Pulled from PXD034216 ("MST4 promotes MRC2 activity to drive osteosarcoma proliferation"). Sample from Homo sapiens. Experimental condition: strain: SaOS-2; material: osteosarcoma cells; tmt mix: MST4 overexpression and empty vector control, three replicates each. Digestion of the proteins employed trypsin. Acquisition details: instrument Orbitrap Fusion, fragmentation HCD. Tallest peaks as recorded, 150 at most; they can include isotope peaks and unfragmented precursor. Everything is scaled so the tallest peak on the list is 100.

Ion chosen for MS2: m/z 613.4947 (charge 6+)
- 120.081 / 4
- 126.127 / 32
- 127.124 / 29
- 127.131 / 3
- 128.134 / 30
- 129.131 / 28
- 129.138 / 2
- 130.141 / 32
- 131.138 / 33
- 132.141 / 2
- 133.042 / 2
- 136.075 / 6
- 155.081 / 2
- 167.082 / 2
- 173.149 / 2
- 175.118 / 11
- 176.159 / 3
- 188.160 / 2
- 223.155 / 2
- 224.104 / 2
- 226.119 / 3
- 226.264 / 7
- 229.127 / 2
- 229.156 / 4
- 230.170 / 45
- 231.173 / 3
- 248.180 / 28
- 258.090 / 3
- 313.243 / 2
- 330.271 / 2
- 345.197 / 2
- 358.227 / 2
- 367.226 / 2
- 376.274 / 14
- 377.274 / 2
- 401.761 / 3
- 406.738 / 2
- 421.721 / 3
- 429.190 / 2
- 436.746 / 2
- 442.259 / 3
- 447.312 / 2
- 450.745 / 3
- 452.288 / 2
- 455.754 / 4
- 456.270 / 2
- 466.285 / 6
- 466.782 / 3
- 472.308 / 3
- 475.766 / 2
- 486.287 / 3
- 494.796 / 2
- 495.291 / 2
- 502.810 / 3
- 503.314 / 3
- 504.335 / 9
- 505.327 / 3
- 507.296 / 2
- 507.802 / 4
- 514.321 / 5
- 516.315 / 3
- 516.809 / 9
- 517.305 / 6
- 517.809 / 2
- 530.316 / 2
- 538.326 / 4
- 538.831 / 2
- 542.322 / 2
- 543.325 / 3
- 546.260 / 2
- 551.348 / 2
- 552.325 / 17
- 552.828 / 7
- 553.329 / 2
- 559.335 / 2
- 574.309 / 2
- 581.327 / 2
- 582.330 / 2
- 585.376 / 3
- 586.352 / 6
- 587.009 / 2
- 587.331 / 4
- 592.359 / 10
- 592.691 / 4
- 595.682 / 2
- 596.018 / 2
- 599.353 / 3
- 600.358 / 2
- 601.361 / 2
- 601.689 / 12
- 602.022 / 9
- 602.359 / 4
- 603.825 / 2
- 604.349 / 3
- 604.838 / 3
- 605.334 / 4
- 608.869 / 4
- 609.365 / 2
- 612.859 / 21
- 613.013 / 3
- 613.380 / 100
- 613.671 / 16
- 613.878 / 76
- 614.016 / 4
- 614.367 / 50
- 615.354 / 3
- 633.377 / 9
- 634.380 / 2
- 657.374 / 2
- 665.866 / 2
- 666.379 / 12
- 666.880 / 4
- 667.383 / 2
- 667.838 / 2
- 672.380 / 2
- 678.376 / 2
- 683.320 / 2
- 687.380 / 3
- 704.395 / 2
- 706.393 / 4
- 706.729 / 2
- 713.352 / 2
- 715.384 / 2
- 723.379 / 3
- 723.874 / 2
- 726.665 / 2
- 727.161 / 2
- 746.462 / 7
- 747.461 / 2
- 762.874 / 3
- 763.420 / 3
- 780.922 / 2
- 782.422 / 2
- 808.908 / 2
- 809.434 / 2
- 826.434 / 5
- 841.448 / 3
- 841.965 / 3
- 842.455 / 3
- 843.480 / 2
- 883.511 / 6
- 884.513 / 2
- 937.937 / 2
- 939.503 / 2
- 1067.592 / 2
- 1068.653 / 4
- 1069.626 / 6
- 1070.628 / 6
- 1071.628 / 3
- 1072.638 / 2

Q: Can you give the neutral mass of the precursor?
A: From (m/z − 1.00728) × 6 we get 3674.925 Da.

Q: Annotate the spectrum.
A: {"376.274": "y1 +K[TMT6plex]", "447.312": "y2 +A", "504.335": "y3 +G", "633.377": "y4 +E", "746.462": "y5 +L", "883.511": "y6 +H", "442.259": "y6 2+", "667.838": "y9 2+ +C[Carbamidomethyl]YQ", "808.908": "y12 2+ +GPQ", "401.761": "b3 2+ +[TMT6plex]-K[TMT6plex]NT", "466.285": "b4 2+ +E", "516.809": "b5 2+ +T", "552.325": "b6 2+ +A", "608.869": "b7 2+ +L", "666.379": "b8 2+ +D", "601.689": "b10 3+ +NK[TMT6plex]", "687.380": "b12 3+ +PC[Carbamidomethyl]", "706.393": "b13 3+ +G", "615.354": "y4-H2O", "507.802": "b5-H2O 2+", "543.325": "b6-H2O 2+", "657.374": "b8-H2O 2+", "429.190": "int YQH", "587.331": "int DNK[TMT6plex]", "133.042": "immonium C(cam)", "136.075": "immonium Y", "230.170": "tag ion", "126.127": "tag reporter", "127.124": "tag reporter", "127.131": "tag reporter", "128.134": "tag reporter", "129.131": "tag reporter", "129.138": "tag reporter", "130.141": "tag reporter", "131.138": "tag reporter", "132.141": "tag reporter iso1", "231.173": "tag ion iso1", "377.274": "y1 iso1", "517.305": "b5 2+ iso1", "517.809": "b5 2+ iso2", "552.828": "b6 2+ iso1", "553.329": "b6 2+ iso2", "602.022": "b10 3+ iso1", "602.359": "b10 3+ iso2", "609.365": "b7 2+ iso1", "634.380": "y4 iso1", "666.880": "b8 2+ iso1", "667.383": "b8 2+ iso2", "706.729": "b13 3+ iso1", "747.461": "y5 iso1", "884.513": "y6 iso1"}

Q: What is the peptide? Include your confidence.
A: [TMT6plex]-K[TMT6plex]NTETALDNK[TMT6plex]PC[Carbamidomethyl]GPQC[Carbamidomethyl]YQHLEGAK[TMT6plex] (confidence 0.99)

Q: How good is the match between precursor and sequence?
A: The theoretical m/z is 613.4959, which gives an error of -2.0 ppm.

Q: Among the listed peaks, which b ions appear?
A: b3, b4, b5, b6, b7, b8, b10, b12 and b13.

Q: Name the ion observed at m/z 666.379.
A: m/z 666.379 = b8 2+; the first 8 residues (KNTETALD), charge 2+.

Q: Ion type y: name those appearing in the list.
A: y1, y2, y3, y4, y5, y6, y9 and y12.